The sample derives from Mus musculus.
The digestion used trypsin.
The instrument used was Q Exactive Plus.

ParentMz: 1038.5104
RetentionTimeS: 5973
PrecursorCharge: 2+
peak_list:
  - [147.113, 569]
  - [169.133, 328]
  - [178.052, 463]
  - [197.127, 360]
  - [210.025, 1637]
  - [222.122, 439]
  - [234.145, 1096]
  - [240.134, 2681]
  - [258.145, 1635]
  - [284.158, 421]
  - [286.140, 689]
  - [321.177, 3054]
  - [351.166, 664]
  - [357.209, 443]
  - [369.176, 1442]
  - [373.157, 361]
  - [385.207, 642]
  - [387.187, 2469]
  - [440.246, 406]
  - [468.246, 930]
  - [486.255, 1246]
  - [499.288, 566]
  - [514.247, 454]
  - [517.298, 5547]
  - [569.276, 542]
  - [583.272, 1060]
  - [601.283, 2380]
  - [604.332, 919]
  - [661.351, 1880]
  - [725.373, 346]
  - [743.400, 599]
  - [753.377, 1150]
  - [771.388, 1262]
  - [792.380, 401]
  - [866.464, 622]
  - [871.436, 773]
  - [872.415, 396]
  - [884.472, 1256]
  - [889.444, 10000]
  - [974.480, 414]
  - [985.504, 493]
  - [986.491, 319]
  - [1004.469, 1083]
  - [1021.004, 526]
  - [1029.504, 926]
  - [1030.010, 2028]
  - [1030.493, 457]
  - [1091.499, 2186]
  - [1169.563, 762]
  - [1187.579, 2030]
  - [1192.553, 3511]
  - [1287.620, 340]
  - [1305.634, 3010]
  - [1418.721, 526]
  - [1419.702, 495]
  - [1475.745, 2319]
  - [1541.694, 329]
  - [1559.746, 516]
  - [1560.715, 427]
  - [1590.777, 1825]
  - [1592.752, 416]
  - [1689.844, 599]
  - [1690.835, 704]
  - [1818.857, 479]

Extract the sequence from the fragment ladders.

Converting the precursor at m/z 1038.5104 (2+) to neutral mass gives 2075.006 Da.

With water plus a proton (19.018) as the starting point, the y ladder from the C-terminus reads:
y1 147.113: +128.095 = K
y2 234.145: +87.032 = S
y3 321.177: +87.032 = S
y5 517.298: +196.121 = possibly P + V (order not shown)
y6 604.332: +87.034 = S
y7 661.351: +57.019 = G
y9 889.444: +228.093 = possibly D + L/I, or E + V, or M + P, or N + N (order not shown)
y10 1004.469: +115.025 = D
y11 1091.499: +87.030 = S
y12 1192.553: +101.054 = T
y13 1305.634: +113.081 = L/I
y14 1418.721: +113.087 = L/I
y15 1475.745: +57.024 = G
y16 1590.777: +115.032 = D
y17 1689.844: +99.067 = V
What is left from the last y ion to MH+: 386.17 = a gap (residues unknown)

The b ladder begins at 1.007 (a proton) and is read from the N-terminus:
b2 258.145: +257.138 = possibly E + K, or R + T (order not shown)
b3 387.187: +129.042 = E
b4 486.255: +99.068 = V
b5 601.283: +115.028 = D
b7 771.388: +170.105 = possibly A + V, or G + L/I (order not shown)
b8 884.472: +113.084 = L/I
b ion 1187.579: +303.107 = a gap (residues unknown)

Together the steps give (257.138 Da)EVDGLLTSD(228.093 Da)GS(196.121 Da)SSK, with each open stretch written as its mass. I and L are not distinguished.

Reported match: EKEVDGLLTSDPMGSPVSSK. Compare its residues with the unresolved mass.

The gap of 257.138 is EK, calculated 257.138.
The gap of 228.093 is PM, calculated 228.093.
The gap of 196.121 is PV, calculated 196.121.
The peptide's calculated mass is 2075.009 Da.

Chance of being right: 99%
Assignments: 147.113 y(1) +K | 234.145 y(2) +S | 321.177 y(3) +S | 517.298 y(5) +PV | 604.332 y(6) +S | 661.351 y(7) +G | 889.444 y(9) +PM | 1004.469 y(10) +D | 1091.499 y(11) +S | 1192.553 y(12) +T | 1305.634 y(13) +L | 1418.721 y(14) +L | 1475.745 y(15) +G | 1590.777 y(16) +D | 1689.844 y(17) +V | 258.145 b(2) +EK | 387.187 b(3) +E | 486.255 b(4) +V | 601.283 b(5) +D | 771.388 b(7) +GL | 884.472 b(8) +L | 1187.579 b(11) +TSD | 499.288 y(5)-18 | 871.436 y(9)-18 | 872.415 y(9)-17 | 1287.620 y(13)-18 | 240.134 b(2)-18 | 369.176 b(3)-18 | 468.246 b(4)-18 | 583.272 b(5)-18 | 753.377 b(7)-18 | 866.464 b(8)-18 | 1169.563 b(11)-18 | 1029.504 precursor-18^2 | 169.133 internal-PV-28 | 197.127 internal-PV | 286.140 internal-DGL | 385.207 internal-VDGL | 569.276 internal-PMGSPV | 1030.010 precursor-18^2 isotope | 1690.835 y(17) isotope